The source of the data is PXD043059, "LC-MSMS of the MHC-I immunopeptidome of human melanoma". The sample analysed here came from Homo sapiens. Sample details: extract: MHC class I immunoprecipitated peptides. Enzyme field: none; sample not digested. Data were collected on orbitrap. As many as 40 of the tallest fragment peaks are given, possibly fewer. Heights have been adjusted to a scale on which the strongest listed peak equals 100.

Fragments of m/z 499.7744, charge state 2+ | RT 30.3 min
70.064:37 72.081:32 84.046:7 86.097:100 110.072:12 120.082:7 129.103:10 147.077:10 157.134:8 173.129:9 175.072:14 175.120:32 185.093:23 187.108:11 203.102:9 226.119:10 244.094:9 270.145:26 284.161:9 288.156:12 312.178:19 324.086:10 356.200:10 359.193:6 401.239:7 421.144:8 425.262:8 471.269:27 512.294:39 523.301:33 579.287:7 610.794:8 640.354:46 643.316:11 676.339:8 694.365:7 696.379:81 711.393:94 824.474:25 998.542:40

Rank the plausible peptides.
SSIAQSIHR
Confidence in the match: 99%

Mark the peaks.
ion	m/z
imm. Q-17	84.046
imm. L/I	86.097
imm. H	110.072
a2	147.077
b2	175.072
y1	175.120
b3-18	270.145
b3	288.156
y2	312.178
y6(2+)	356.200
b4	359.193
y3	425.262
y4	512.294
y5	640.354
y6-17	694.365
y6	711.393
y7	824.474
parent	998.542

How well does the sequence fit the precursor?
m/z (calc) = 499.7725; error = +3.8 ppm.

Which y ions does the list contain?
y1, y2, y3, y4, y5, y6 and y7.

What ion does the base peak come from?
m/z 86.097, ion imm. L/I, the immonium ion of leucine or isoleucine.